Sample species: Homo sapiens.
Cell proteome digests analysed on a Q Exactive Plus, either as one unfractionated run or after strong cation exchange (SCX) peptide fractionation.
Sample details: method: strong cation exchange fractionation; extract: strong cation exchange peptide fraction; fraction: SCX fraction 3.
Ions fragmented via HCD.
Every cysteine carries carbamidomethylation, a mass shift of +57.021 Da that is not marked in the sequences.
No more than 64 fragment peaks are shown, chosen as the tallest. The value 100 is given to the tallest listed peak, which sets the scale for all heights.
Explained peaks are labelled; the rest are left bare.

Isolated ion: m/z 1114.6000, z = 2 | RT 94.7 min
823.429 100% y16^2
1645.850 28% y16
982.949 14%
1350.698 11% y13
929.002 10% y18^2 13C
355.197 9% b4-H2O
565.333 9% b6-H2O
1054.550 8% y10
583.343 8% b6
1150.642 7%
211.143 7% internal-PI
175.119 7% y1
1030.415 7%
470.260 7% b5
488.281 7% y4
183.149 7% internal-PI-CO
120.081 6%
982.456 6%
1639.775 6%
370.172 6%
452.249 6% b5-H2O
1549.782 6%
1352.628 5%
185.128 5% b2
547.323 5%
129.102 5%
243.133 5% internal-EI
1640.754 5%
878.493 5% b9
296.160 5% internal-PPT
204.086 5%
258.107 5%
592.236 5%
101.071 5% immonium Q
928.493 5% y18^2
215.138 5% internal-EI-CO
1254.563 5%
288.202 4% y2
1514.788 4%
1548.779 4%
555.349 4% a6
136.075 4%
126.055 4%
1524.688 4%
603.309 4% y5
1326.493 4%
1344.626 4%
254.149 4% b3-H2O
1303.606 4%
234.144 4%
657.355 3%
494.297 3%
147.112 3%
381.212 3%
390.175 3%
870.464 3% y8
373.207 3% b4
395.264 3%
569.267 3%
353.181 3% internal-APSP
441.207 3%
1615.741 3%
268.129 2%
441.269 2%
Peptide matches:
1. LASTPIPPTPQAPSPAVDAEIR (99%)
PTMs: none
Chemical formula: C99H162N26O32
Calculated mass: 2227.1848 Da
Error: +0.3 ppm
Backbone bonds with an ion: 11 of 21
Protein: Nestin (NES, P48681)
Position in protein: 385-406
Species: Homo sapiens
Precursor neutral mass: 2227.185 Da
Order not shown by the fragments: L1-A2, S3-T4, P7-T9, P10-A12, P13-S14, P15-V17, A19-E20